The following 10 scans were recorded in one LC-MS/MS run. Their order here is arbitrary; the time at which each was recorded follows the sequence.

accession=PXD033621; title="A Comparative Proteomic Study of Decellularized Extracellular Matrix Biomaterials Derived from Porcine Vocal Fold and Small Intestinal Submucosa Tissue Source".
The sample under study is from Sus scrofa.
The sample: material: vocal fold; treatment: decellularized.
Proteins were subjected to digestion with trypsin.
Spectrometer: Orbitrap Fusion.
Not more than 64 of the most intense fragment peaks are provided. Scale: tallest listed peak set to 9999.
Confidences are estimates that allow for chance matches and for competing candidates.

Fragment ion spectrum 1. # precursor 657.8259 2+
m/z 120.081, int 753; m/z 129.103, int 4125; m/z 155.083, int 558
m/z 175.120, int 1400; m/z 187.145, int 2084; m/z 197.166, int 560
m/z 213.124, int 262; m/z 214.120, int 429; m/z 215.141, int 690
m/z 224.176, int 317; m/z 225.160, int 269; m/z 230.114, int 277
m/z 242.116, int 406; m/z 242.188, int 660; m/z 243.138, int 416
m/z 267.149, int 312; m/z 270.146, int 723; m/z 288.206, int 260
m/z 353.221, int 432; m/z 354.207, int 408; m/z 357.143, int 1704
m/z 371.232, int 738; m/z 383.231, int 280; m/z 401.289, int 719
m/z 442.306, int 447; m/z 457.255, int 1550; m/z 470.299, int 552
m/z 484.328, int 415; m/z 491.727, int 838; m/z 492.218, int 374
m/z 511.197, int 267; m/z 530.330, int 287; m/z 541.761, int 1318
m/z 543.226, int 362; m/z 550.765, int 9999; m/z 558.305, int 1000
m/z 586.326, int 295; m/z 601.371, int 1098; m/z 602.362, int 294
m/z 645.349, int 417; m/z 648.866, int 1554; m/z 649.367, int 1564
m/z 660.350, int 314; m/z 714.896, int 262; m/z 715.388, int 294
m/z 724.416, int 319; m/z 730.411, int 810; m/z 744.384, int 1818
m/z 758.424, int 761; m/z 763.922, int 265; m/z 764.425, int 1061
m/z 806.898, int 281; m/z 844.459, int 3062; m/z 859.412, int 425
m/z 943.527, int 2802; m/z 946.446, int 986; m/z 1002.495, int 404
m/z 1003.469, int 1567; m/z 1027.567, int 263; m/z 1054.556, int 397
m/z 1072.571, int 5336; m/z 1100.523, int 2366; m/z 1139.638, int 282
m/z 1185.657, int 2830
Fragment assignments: [(175.12, "y(1) +R"), (457.26, "y(4) +PNA"), (558.31, "y(5) +T"), (744.38, "y(6) +W"), (859.41, "y(7) +D"), (946.45, "y(8) +S"), (1003.47, "y(9) +G"), (1100.52, "y(10) +P"), (550.77, "y(10)^2+"), (215.14, "b(2) +TL"), (541.76, "y(10)-H2O^2+"), (187.15, "a(2)"), (242.12, "PGS internal"), (357.14, "PGSD internal"), (543.23, "PGSDW internal")]
Proposed peptides:
- TLPGSDWTPNAR, probability 99%
Looks chimeric with: KLEVNEAELLR [z=2] - b(2) 242.19, y(2) 288.21, b(3) 371.23, y(3) 401.29, b(4) 470.30, y(4) 530.33, y(5) 601.37, y(6) 730.41, y(7) 844.46, y(8) 943.53, y(9) 1072.57, b(10) 1139.64, y(10) 1185.66
Retention time: 51.8 min

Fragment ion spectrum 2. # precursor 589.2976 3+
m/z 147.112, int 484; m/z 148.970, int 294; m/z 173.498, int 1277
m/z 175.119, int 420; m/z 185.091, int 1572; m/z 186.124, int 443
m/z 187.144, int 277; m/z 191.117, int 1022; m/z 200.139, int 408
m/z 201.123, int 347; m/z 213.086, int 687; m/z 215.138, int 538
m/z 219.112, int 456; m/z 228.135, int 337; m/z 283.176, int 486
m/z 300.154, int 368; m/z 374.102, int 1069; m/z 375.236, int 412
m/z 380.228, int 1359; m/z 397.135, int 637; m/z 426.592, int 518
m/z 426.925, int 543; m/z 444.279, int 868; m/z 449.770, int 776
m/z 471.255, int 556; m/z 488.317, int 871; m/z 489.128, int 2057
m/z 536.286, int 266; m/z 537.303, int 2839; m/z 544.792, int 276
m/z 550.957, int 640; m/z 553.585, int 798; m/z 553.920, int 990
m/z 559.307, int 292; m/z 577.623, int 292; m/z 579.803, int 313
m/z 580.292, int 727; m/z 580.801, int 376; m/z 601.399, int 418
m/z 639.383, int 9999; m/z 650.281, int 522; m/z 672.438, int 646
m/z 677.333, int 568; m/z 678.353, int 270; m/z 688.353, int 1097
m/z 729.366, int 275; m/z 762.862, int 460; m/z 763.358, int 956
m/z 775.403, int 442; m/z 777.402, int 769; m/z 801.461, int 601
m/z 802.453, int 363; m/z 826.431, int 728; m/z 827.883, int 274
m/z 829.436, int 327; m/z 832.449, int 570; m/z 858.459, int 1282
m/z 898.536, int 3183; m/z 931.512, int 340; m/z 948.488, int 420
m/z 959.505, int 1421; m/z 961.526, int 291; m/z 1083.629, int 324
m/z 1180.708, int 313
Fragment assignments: [(175.12, "y(1) +R"), (375.24, "y(3) +VT"), (488.32, "y(4) +I"), (601.40, "y(5) +I"), (672.44, "y(6) +A"), (898.54, "y(8) +PE"), (449.77, "y(8)^2+"), (1180.71, "y(11) +PGK"), (639.38, "y(12)^2+ +P"), (777.40, "y(14)^2+ +C[+58.0055]D"), (550.96, "y(15)^3+ +P"), (213.09, "b(2) +DP"), (374.10, "b(3) +C[+58.0055]"), (489.13, "b(4) +D"), (185.09, "a(2)"), (186.12, "GK internal"), (201.12, "VT internal"), (283.18, "PGK internal"), (380.23, "PPGK internal")]
Proposed peptides:
- DPC[+58.0055]DPPGKPEAIIVTR, probability 99%
Retention time: 51.3 min

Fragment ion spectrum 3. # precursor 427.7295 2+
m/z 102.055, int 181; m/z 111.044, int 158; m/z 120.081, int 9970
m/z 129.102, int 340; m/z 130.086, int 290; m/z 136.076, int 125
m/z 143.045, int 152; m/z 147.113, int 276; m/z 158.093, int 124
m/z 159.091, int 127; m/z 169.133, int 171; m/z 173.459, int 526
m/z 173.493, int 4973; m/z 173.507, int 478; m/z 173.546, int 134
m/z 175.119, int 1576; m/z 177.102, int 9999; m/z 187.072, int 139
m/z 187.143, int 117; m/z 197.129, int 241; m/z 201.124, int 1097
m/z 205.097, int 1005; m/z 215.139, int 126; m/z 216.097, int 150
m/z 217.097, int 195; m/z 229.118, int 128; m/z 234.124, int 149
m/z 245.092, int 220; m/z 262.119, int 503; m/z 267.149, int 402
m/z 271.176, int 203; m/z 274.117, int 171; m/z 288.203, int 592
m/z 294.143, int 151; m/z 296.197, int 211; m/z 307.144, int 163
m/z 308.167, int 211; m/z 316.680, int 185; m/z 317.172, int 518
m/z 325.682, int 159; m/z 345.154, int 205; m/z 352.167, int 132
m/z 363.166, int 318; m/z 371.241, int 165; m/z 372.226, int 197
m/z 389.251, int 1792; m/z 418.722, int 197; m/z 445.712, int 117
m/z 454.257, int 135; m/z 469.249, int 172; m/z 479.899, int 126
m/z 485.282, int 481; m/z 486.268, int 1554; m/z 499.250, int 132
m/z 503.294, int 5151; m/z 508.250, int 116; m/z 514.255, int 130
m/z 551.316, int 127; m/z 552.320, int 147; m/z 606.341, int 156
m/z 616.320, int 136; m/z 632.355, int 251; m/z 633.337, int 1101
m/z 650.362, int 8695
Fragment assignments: [(175.12, "y(1) +R"), (288.20, "y(2) +L"), (389.25, "y(3) +T"), (503.29, "y(4) +N"), (650.36, "y(5) +F"), (325.68, "y(5)^2+"), (205.10, "b(2) +GF"), (352.17, "b(3) +F"), (158.09, "y(1)-NH3"), (271.18, "y(2)-NH3"), (371.24, "y(3)-H2O"), (372.23, "y(3)-NH3"), (485.28, "y(4)-H2O"), (486.27, "y(4)-NH3"), (632.36, "y(5)-H2O"), (633.34, "y(5)-NH3"), (316.68, "y(5)-H2O^2+"), (317.17, "y(5)-NH3^2+"), (177.10, "a(2)"), (418.72, "parent-H2O^2+"), (187.14, "TL-CO internal"), (197.13, "TL-H2O internal"), (215.14, "TL internal"), (216.10, "NT internal"), (234.12, "FN-CO internal"), (262.12, "FN internal"), (345.15, "FNT-H2O internal"), (363.17, "FNT internal"), (120.08, "imm(F)")]
Proposed peptides:
- GFFNTLR, probability 99%
Retention time: 63.1 min

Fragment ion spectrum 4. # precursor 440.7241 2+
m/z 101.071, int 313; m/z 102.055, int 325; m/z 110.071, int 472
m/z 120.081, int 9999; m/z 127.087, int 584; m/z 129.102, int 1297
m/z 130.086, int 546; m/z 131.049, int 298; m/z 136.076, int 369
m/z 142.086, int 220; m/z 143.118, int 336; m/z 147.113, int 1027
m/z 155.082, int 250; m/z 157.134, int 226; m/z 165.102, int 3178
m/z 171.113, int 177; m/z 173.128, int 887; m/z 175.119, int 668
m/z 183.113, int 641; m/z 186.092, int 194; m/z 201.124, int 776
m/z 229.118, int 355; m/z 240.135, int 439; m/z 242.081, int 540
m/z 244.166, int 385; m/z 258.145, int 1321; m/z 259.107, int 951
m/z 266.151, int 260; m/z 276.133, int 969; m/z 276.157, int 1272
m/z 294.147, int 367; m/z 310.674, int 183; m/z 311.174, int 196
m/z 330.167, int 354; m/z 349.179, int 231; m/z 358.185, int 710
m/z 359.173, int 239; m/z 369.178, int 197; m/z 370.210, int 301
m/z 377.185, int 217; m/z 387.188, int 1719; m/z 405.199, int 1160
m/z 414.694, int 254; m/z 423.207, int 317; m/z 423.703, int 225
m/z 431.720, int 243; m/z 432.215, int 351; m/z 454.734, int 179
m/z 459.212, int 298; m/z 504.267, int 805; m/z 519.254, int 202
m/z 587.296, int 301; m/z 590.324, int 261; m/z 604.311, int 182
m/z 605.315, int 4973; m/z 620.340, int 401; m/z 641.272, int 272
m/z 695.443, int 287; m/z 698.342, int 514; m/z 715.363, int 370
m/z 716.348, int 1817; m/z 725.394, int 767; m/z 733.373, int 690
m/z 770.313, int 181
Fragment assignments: [(147.11, "y(1) +K"), (276.16, "y(2) +E"), (405.20, "y(3) +E"), (504.27, "y(4) +V"), (605.32, "y(5) +T"), (733.37, "y(6) +Q"), (276.13, "b(2) +FQ"), (377.19, "b(3) +T"), (129.10, "y(1)-H2O"), (130.09, "y(1)-NH3"), (258.15, "y(2)-H2O"), (387.19, "y(3)-H2O"), (715.36, "y(6)-H2O"), (716.35, "y(6)-NH3"), (358.19, "y(6)-H2O^2+"), (259.11, "b(2)-NH3"), (359.17, "b(3)-H2O"), (431.72, "parent-H2O^2+"), (432.22, "parent-NH3^2+"), (173.13, "TV-CO internal"), (183.11, "TV-H2O internal"), (201.12, "TV internal"), (229.12, "VE internal"), (330.17, "TVE internal"), (459.21, "TVEE internal"), (101.07, "imm(Q)"), (102.06, "imm(E)"), (120.08, "imm(F)")]
Proposed peptides:
- FQTVEEK, probability 99%
Retention time: 18.2 min

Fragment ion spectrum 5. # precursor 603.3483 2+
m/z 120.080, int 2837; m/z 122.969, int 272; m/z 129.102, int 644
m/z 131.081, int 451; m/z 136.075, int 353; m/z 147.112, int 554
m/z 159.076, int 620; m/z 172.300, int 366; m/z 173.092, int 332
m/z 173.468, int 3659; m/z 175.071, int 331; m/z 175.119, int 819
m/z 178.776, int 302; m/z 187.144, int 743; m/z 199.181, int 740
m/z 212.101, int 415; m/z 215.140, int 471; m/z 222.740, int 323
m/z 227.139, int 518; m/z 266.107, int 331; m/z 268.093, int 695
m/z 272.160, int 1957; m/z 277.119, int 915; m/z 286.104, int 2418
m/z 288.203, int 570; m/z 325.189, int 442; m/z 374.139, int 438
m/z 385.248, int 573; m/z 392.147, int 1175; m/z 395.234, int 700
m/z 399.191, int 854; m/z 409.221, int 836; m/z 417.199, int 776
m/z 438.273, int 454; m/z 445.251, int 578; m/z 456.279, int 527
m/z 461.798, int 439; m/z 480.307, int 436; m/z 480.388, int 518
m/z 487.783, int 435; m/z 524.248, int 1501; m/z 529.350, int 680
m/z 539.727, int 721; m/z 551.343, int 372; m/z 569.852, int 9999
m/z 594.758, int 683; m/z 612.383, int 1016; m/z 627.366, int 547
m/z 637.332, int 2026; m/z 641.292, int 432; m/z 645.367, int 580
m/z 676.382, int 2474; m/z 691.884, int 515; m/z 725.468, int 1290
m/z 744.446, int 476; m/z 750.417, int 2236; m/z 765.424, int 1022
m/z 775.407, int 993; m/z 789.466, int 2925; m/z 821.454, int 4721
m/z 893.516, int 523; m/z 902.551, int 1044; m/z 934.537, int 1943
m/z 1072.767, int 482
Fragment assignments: [(175.12, "y(1) +R"), (409.22, "y(3) +AY"), (524.25, "y(4) +D"), (637.33, "y(5) +L"), (750.42, "y(6) +L"), (821.45, "y(7) +A"), (934.54, "y(8) +L"), (159.08, "b(2) +SA"), (272.16, "b(3) +L"), (385.25, "b(4) +L"), (456.28, "b(5) +A"), (438.27, "b(5)-H2O"), (131.08, "a(2)"), (136.08, "imm(Y)")]
Proposed peptides:
- SALLALLDAYR, probability 99%
Retention time: 116.0 min

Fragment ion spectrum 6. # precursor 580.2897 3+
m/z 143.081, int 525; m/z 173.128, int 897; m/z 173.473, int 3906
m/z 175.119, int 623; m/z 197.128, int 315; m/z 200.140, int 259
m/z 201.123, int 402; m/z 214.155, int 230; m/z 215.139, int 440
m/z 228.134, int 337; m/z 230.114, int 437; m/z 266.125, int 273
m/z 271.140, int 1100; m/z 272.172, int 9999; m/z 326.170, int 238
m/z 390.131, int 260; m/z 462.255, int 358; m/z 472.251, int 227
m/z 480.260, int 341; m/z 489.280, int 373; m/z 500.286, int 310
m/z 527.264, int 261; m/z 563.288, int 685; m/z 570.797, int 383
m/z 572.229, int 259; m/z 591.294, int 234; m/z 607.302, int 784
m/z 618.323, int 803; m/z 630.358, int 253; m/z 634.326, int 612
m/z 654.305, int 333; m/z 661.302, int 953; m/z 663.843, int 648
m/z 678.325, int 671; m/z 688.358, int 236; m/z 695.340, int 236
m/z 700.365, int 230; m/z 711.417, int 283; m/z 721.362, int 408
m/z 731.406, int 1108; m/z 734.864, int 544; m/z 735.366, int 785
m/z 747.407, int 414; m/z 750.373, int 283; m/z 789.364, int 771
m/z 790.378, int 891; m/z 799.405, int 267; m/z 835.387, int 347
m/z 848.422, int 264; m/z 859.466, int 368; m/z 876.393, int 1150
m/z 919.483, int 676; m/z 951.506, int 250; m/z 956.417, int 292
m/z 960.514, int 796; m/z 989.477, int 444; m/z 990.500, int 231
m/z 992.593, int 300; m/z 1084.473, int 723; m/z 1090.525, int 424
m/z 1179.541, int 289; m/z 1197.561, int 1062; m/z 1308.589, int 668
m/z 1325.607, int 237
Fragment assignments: [(175.12, "y(1) +R"), (272.17, "y(2) +P"), (500.29, "y(4) +LD"), (661.30, "y(5) +C[+58.0055]"), (789.36, "y(7) +GA"), (876.39, "y(8) +S"), (989.48, "y(9) +L"), (1090.53, "y(10) +T"), (678.33, "y(13)^2+ +GAH"), (734.86, "y(14)^2+ +I"), (143.08, "b(2) +AA"), (271.14, "b(3) +Q"), (790.38, "y(15)-NH3^2+"), (990.50, "b(11)-NH3"), (173.13, "LS-CO internal"), (197.13, "TL-H2O internal"), (201.12, "LS internal"), (215.14, "TL internal"), (266.13, "GAH internal"), (326.17, "LDP internal"), (735.37, "y(14)^2+ 13C")]
Proposed peptides:
- AAQIGAHTLSGAC[+58.0055]LDPR, probability 99%
Retention time: 49.1 min

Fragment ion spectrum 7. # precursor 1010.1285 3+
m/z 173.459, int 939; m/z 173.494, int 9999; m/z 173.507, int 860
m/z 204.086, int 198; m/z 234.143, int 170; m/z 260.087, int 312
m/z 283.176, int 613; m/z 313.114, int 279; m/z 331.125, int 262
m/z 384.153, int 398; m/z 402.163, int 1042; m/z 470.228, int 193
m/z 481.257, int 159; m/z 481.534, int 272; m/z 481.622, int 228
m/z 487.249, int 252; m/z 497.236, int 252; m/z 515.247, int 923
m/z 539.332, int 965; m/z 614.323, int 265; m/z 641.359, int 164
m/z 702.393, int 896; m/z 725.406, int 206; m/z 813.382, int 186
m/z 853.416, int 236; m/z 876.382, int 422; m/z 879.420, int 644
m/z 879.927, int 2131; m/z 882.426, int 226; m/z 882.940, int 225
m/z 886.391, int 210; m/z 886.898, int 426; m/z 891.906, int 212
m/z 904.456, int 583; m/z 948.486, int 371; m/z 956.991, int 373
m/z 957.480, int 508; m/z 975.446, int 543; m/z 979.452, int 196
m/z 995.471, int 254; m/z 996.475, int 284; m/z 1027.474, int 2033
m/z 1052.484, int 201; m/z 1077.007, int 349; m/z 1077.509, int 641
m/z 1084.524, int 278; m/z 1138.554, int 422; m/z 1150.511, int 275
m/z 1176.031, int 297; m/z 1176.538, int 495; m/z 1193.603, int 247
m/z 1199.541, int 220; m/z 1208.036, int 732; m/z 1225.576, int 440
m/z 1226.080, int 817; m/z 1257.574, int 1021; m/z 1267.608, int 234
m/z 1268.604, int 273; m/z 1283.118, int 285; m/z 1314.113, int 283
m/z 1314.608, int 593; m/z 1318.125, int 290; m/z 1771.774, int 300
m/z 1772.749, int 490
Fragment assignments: [(539.33, "y(5)"), (702.39, "y(6) +Y"), (904.46, "y(8) +SD"), (1138.55, "y(10) +SF"), (1267.61, "y(11) +E"), (1771.77, "y(15)"), (886.39, "y(15)^2+"), (1027.47, "y(18)^2+ +PGK"), (1077.01, "y(19)^2+ +V"), (1150.51, "y(20)^2+ +M[+15.9949]"), (1208.04, "y(21)^2+ +D"), (1257.57, "y(22)^2+ +V"), (1314.11, "y(23)^2+ +I"), (260.09, "b(3) +SGD"), (331.13, "b(4) +A"), (402.16, "b(5) +A"), (515.25, "b(6) +I"), (614.32, "b(7) +V"), (876.38, "b(9) +DM[+15.9949]"), (975.45, "b(10) +V"), (995.47, "y(18)-CH4SO^2+"), (1199.54, "y(21)-NH3^2+"), (1225.58, "y(22)-CH4SO^2+"), (313.11, "b(4)-H2O"), (384.15, "b(5)-H2O"), (497.24, "b(6)-H2O"), (487.25, "a(6)"), (283.18, "PGK internal"), (886.90, "y(15)^2+ 13C"), (1077.51, "y(19)^2+ 13C"), (1226.08, "y(22)-CH4SO^2+ 13C"), (1268.60, "y(11) 13C"), (1314.61, "y(23)^2+ 13C")]
Proposed peptides:
- SGDAAIVDM[+15.9949]VPGKPM[+15.9949]C[+58.0055]VESFSDYPPLGR, probability 99%
Retention time: 88.9 min

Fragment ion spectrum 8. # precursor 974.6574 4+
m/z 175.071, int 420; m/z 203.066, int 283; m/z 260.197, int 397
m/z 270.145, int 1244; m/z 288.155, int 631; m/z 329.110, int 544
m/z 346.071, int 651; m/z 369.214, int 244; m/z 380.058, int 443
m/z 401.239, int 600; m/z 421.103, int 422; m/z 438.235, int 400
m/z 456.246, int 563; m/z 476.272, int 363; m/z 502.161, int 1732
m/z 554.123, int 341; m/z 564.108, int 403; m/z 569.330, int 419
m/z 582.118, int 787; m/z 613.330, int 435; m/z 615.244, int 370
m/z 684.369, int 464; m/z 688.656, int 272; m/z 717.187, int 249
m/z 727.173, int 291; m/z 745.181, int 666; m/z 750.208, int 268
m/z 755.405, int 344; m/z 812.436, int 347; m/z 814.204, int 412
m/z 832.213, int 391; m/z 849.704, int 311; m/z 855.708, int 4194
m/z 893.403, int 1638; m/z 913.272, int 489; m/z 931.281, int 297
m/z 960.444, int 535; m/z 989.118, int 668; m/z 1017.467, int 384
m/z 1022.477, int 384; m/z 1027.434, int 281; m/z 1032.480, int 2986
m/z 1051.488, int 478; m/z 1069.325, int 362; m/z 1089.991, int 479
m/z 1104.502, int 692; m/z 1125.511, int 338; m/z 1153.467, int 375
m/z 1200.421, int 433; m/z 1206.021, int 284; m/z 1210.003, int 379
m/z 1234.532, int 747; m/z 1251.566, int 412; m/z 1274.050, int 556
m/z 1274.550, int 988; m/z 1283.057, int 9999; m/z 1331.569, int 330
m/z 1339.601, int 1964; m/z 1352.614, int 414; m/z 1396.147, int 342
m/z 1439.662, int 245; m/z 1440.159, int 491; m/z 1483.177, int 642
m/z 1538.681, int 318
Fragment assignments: [(260.20, "y(2) +LK"), (476.27, "y(4) +SE"), (613.33, "y(5) +H"), (684.37, "y(6) +A"), (755.41, "y(7) +A"), (1017.47, "y(9) +C[+58.0055]T"), (1104.50, "y(10) +S"), (1251.57, "y(11) +F"), (1352.61, "y(12) +T"), (1538.68, "y(14) +GE"), (1032.48, "y(18)^2+"), (688.66, "y(18)^3+"), (1089.99, "y(19)^2+ +D"), (1125.51, "y(20)^2+ +A"), (1206.02, "y(21)^2+ +C[+58.0055]"), (1234.53, "y(22)^2+ +G"), (1283.06, "y(23)^2+ +P"), (855.71, "y(23)^3+"), (1339.60, "y(24)^2+ +L"), (893.40, "y(24)^3+"), (1396.15, "y(25)^2+ +I"), (1439.66, "y(26)^2+ +S"), (1483.18, "y(27)^2+ +S"), (989.12, "y(27)^3+"), (203.07, "b(2) +DS"), (421.10, "b(4) +C[+58.0055]G"), (582.12, "b(5) +C[+58.0055]"), (745.18, "b(6) +Y"), (832.21, "b(7) +S"), (931.28, "b(8) +V"), (1274.05, "y(23)-H2O^2+"), (1274.55, "y(23)-NH3^2+"), (346.07, "b(3)-H2O"), (564.11, "b(5)-H2O"), (727.17, "b(6)-H2O"), (814.20, "b(7)-H2O"), (913.27, "b(8)-H2O"), (1200.42, "b(11)-H2O"), (175.07, "a(2)"), (554.12, "a(5)"), (717.19, "a(6)"), (270.15, "SSI-H2O internal"), (288.16, "SSI internal"), (380.06, "C[+58.0055]GC[+58.0055] internal"), (401.24, "SSIL internal"), (502.16, "PGC[+58.0055]AD internal"), (1440.16, "y(26)^2+ 13C")]
Proposed peptides:
- DSC[+58.0055]GC[+58.0055]YSVSSILPGC[+58.0055]ADPWNKGETFSC[+58.0055]TAAHSELK, probability 99%
Retention time: 104.2 min

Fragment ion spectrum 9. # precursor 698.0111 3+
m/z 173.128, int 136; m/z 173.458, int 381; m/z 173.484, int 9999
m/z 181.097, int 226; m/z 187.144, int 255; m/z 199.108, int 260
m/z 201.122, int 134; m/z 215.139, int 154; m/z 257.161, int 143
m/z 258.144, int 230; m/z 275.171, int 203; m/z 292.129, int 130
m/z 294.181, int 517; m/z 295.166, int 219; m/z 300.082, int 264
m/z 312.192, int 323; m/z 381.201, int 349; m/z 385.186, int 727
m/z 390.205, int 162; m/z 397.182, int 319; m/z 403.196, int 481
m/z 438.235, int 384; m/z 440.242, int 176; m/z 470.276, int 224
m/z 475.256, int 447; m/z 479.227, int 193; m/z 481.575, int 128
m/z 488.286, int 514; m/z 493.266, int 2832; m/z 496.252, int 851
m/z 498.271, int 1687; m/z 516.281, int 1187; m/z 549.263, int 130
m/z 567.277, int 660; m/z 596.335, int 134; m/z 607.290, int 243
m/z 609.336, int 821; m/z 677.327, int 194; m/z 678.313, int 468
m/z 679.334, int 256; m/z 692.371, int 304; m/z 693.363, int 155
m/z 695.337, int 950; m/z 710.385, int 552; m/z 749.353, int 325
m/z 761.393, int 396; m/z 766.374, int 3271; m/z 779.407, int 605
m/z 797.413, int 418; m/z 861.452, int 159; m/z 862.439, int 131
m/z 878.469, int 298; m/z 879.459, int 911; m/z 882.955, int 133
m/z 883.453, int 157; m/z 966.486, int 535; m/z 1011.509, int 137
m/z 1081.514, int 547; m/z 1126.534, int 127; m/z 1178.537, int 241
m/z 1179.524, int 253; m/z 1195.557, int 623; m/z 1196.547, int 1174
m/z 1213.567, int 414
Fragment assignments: [(275.17, "y(2) +QK"), (438.24, "y(3) +Y"), (567.28, "y(4) +E"), (695.34, "y(5) +Q"), (766.37, "y(6) +A"), (879.46, "y(7) +L"), (966.49, "y(8) +S"), (1081.51, "y(9) +D"), (1196.55, "y(10) +D"), (397.18, "b(4)"), (496.25, "b(5) +V"), (609.34, "b(6) +L"), (710.39, "b(7) +T"), (797.41, "b(8) +S"), (1011.51, "b(10) +VD"), (1126.53, "b(11) +D"), (1213.57, "b(12) +S"), (257.16, "y(2)-H2O"), (258.14, "y(2)-NH3"), (549.26, "y(4)-H2O"), (677.33, "y(5)-H2O"), (678.31, "y(5)-NH3"), (749.35, "y(6)-NH3"), (861.45, "y(7)-H2O"), (862.44, "y(7)-NH3"), (1178.54, "y(10)-H2O"), (1179.52, "y(10)-NH3"), (479.23, "b(5)-NH3"), (692.37, "b(7)-H2O"), (693.36, "b(7)-NH3"), (779.41, "b(8)-H2O"), (878.47, "b(9)-H2O"), (1195.56, "b(12)-H2O"), (173.13, "SL-CO internal"), (187.14, "LT-CO internal"), (201.12, "SL internal"), (215.14, "LT internal"), (292.13, "YQ internal")]
Proposed peptides:
- NPNAVLTSVDDSLAQEYQK, probability 99%
Retention time: 85.7 min

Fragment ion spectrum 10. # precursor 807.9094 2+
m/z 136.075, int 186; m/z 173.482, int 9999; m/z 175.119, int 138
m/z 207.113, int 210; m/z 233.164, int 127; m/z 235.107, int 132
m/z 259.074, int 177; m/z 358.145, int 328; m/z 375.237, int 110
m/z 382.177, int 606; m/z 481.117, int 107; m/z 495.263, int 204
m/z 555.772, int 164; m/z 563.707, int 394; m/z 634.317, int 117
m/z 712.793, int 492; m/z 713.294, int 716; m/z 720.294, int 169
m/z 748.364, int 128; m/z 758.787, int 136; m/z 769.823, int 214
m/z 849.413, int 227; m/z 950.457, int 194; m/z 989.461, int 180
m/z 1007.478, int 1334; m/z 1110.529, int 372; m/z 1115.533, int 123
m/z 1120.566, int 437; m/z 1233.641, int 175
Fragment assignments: [(175.12, "y(1) +R"), (375.24, "y(3) +LS"), (634.32, "y(6) +SGD"), (748.36, "y(7) +N"), (849.41, "y(8) +T"), (950.46, "y(9) +T"), (1007.48, "y(10) +G"), (1120.57, "y(11) +L"), (1233.64, "y(12) +L"), (235.11, "b(2) +SF"), (382.18, "b(3) +F"), (495.26, "b(4) +L"), (989.46, "y(10)-H2O"), (207.11, "a(2)")]
Proposed peptides:
- SFFLLGTTNSGDLSR, probability 99%
Retention time: 97.2 min